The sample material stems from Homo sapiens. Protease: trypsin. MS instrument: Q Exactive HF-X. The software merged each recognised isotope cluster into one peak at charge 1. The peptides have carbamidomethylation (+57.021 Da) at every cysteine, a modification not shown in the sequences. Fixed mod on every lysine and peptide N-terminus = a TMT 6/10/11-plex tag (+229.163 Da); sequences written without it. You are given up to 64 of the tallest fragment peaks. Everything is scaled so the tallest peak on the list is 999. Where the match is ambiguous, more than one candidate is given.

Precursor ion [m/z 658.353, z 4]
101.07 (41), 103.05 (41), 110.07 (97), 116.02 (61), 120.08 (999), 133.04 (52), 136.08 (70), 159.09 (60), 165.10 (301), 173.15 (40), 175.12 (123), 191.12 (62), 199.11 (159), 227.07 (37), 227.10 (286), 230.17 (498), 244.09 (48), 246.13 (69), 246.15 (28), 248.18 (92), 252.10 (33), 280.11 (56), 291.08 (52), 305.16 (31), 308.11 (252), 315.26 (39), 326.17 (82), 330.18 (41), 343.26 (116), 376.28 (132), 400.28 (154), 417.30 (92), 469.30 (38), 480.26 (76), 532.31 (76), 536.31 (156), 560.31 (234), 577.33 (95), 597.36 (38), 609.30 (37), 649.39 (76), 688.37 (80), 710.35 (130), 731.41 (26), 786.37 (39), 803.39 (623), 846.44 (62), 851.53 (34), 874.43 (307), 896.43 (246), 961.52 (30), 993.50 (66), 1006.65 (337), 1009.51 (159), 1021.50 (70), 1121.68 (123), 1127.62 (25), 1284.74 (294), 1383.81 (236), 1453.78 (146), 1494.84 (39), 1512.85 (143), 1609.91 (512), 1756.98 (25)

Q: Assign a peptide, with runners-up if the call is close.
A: {"LGCQDAFPEVYDKICK": 0.99}

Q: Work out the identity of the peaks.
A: 101.07 (imm(Q)), 120.08 (imm(F)), 133.04 (imm(C(cam))), 136.08 (imm(Y)), 199.11 (int(PE-CO)), 227.10 (int(PE)), 230.17 (cleaved tag), 244.09 (int(QD)), 315.26 (a1), 326.17 (int(PEV)), 343.26 (b1), 376.28 (y1), 400.28 (b2), 532.31 (a3), 536.31 (y2), 560.31 (b3), 649.39 (y3), 688.37 (b4), 786.37 (b5-NH3), 803.39 (b5), 846.44 (a6), 874.43 (b6), 961.52 (int(PEVYDK)), 993.50 (a7), 1006.65 (y4), 1021.50 (b7), 1121.68 (y5), 1284.74 (y6), 1383.81 (y7), 1494.84 (y8-H2O), 1512.85 (y8), 1609.91 (y9), 1756.98 (y10)

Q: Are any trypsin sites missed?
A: Count: 1. Location: after K13.